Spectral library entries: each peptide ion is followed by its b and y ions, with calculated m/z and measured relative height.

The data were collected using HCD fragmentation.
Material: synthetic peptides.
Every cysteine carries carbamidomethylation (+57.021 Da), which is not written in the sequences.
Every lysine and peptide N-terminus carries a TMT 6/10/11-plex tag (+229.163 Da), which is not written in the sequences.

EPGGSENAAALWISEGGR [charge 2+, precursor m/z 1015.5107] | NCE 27
175.119 Th, 3 "y1"
289.162 Th, 14 "y3"
359.213 Th, 100 "b1"
418.204 Th, 3 "y4"
456.266 Th, 2 "b2"
505.237 Th, 9 "y5"
513.287 Th, 2 "b3"
570.308 Th, 3 "b4"
618.321 Th, 6 "y6"
657.341 Th, 2 "b5"
786.383 Th, 6 "b6"
804.400 Th, 8 "y7"
836.408 Th, 46 "y17++"
900.426 Th, 3 "b7"
917.484 Th, 4 "y8"
971.463 Th, 4 "b8"
988.521 Th, 5 "y9"
1042.500 Th, 4 "b9"
1059.558 Th, 5 "y10"
1113.537 Th, 4 "b10"
1130.595 Th, 2 "y11"
1226.621 Th, 7 "b11"
1244.638 Th, 3 "y12"
1412.701 Th, 2 "b12"
1460.713 Th, 1 "y14"
1517.734 Th, 2 "y15"
1525.785 Th, 2 "b13"
1671.808 Th, 18 "y17"

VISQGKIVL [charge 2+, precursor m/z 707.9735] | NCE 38
231.170 Th, 7 "y2"
329.239 Th, 100 "b1"
442.323 Th, 48 "b2"
529.355 Th, 20 "b3"
536.350 Th, 84 "b6++"
592.892 Th, 97 "b7++"
642.426 Th, 77 "b8++"
657.413 Th, 17 "b4"
701.512 Th, 7 "y4"
714.435 Th, 8 "b5"
758.534 Th, 24 "y5"
886.592 Th, 11 "y6"
973.624 Th, 32 "y7"
1071.693 Th, 1 "b6"
1086.708 Th, 32 "y8"

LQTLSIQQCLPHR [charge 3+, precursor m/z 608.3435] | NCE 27
175.119 Th, 21 "y1"
205.119 Th, 8 "y3++"
261.661 Th, 2 "y4++"
312.178 Th, 8 "y2"
341.676 Th, 5 "y5++"
405.706 Th, 7 "y6++"
409.231 Th, 100 "y3"
469.735 Th, 15 "y7++"
471.313 Th, 10 "b2"
522.315 Th, 21 "y4"
526.277 Th, 11 "y8++"
569.793 Th, 7 "y9++"
572.361 Th, 36 "b3"
626.335 Th, 1 "y10++"
682.345 Th, 46 "y5"
685.445 Th, 32 "b4"
772.477 Th, 59 "b5"
810.404 Th, 48 "y6"
824.956 Th, 6 "b12++"
885.561 Th, 26 "b6"
938.463 Th, 32 "y7"
1013.619 Th, 12 "b7"
1051.547 Th, 4 "y8"
1138.579 Th, 7 "y9"
1141.678 Th, 3 "b8"
1301.708 Th, 1 "b9"

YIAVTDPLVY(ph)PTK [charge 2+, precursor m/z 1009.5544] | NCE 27
376.276 Th, 12 "y1"
393.234 Th, 10 "b1"
506.318 Th, 19 "b2"
574.376 Th, 28 "y3"
577.355 Th, 15 "b3"
676.423 Th, 25 "b4"
777.471 Th, 11 "b5"
817.406 Th, 17 "y4"
892.498 Th, 100 "b6"
916.474 Th, 6 "y5"
1029.558 Th, 2 "y6"
1102.635 Th, 6 "b8"
1126.611 Th, 78 "y7"
1201.703 Th, 10 "b9"
1241.638 Th, 7 "y8"
1342.686 Th, 11 "y9"
1441.754 Th, 4 "y10"
1444.733 Th, 8 "b10"
1512.791 Th, 5 "y11"
1625.875 Th, 4 "y12"

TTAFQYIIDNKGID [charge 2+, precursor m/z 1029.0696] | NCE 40
331.218 Th, 58 "b1"
432.266 Th, 73 "b2"
503.303 Th, 95 "b3"
650.371 Th, 67 "b4"
661.408 Th, 30 "y4"
775.451 Th, 61 "y5"
778.430 Th, 100 "b5"
877.498 Th, 6 "b11++"
890.478 Th, 22 "y6"
906.009 Th, 8 "b12++"
941.493 Th, 59 "b6"
1003.562 Th, 18 "y7"
1054.577 Th, 28 "b7"
1116.646 Th, 8 "y8"
1167.661 Th, 5 "b8"
1279.710 Th, 6 "y9"
1282.688 Th, 8 "b9"

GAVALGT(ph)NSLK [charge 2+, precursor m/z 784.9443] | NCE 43
287.192 Th, 42 "b1"
358.229 Th, 100 "b2"
376.276 Th, 69 "y1"
457.297 Th, 97 "b3"
489.360 Th, 16 "y2"
528.334 Th, 92 "b4"
576.392 Th, 15 "y3"
641.418 Th, 23 "b5"
690.435 Th, 12 "y4"
698.440 Th, 10 "b6"

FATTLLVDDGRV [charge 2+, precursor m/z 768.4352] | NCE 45
118.086 Th, 1 "y1"
274.187 Th, 4 "y2"
331.209 Th, 100 "y3"
377.239 Th, 54 "b1"
446.236 Th, 41 "y4"
448.276 Th, 34 "b2"
549.323 Th, 28 "b3"
561.263 Th, 7 "y5"
650.371 Th, 50 "b4"
660.331 Th, 3 "y6"
763.455 Th, 31 "b5"
773.415 Th, 3 "y7"
876.539 Th, 9 "b6"
886.499 Th, 3 "y8"
987.547 Th, 1 "y9"
1088.595 Th, 1 "y10"
1159.632 Th, 1 "y11"

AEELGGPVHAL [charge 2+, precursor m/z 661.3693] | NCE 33
203.139 Th, 2 "y2"
301.207 Th, 3 "b1"
340.198 Th, 49 "y3"
430.250 Th, 5 "b2"
536.319 Th, 3 "y5"
559.292 Th, 13 "b3"
560.303 Th, 100 "b9++"
593.341 Th, 2 "y6"
595.822 Th, 42 "b10++"
650.362 Th, 2 "y7"
672.377 Th, 13 "b4"
729.398 Th, 13 "b5"
763.446 Th, 2 "y8"
786.419 Th, 61 "b6"
883.472 Th, 10 "b7"
982.541 Th, 100 "b8"